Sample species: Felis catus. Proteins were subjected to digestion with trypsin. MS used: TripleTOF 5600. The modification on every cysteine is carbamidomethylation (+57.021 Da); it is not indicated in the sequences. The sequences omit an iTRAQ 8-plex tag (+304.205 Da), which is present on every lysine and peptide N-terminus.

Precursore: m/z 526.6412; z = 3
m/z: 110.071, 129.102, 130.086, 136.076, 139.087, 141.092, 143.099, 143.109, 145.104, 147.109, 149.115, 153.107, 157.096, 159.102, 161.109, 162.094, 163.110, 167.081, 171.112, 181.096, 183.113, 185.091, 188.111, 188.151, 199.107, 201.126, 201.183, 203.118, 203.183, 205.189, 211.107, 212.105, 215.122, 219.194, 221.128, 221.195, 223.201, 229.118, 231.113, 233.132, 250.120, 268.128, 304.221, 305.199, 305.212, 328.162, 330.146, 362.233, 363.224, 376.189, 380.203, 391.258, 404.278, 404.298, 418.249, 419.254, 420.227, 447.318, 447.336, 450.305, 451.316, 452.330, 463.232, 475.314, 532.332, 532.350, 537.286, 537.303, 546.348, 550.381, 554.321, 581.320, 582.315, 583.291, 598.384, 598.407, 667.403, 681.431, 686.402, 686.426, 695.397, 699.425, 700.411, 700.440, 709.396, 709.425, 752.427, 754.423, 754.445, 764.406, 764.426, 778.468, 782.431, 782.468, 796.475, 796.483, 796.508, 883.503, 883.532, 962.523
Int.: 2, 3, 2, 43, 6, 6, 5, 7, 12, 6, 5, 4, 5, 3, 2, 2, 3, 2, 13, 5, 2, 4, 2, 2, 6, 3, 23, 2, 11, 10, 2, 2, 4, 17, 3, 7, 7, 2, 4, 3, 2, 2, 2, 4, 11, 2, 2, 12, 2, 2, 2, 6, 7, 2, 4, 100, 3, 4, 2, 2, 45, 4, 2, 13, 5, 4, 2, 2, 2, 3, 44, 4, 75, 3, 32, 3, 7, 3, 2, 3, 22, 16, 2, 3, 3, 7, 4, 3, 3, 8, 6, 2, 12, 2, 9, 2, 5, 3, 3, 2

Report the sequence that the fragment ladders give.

The precursor at m/z 526.6412, charge 3+, has a neutral mass of 1576.902 Da.

y ladder as read from the C-terminus, with water plus a proton (19.018) as the base:
y1 451.316: +432.298 = K(+304.21)
y2 598.384: +147.068 = F
y3 699.425: +101.041 = T
y4 796.483: +97.058 = P
Gap between the last y ion and the whole peptide (MH+): 781.43 = an unresolved gap

From the N-terminus, the b series, with one proton (1.007) as its origin:
b1 419.254: +418.247 = N with the terminal +304.21
b2 582.315: +163.061 = Y
b3 695.397: +113.082 = L/I
b4 782.431: +87.034 = S

The spectrum is assigned to NYLSPTFK, calculated mass 1576.907 Da. The steps do not tell L from I, so the letters chosen there are not shown by the ladders.

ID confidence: almost certain
Marked peaks: 136.076 is Imm-Y; 157.096 is internal SP-CO; 167.081 is internal SP-H2O; 171.112 is internal PT-CO; 181.096 is internal PT-H2O; 185.091 is internal SP; 199.107 is internal PT; 305.212 is intact tag; 391.258 is a1; 419.254 is b1; 451.316 is y1; 554.321 is a2; 582.315 is b2; 598.384 is y2; 667.403 is a3; 695.397 is b3; 699.425 is y3; 764.426 is b4-H2O; 778.468 is y4-H2O; 782.431 is b4; 796.483 is y4; 962.523 is b6-H2O